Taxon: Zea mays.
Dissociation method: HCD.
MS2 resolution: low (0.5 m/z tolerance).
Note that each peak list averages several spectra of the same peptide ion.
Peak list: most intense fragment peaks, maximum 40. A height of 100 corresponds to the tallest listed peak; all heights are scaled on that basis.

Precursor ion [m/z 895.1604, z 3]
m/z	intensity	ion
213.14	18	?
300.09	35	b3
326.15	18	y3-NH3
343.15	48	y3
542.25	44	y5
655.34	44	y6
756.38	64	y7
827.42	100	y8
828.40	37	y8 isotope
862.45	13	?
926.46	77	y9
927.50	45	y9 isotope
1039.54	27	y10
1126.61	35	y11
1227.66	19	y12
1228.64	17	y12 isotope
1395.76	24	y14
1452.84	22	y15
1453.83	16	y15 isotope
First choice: AEVYATLLGALQ[Deamidated]GPATSLVATLQAPAR - very likely, 90%
Elemental formula: C120H199N31O38; Share of listed intensity explained: 96%; Stretches of unproven order: A1-V3, Y4-Q12, P14-A15, Q23-A24, P25-R27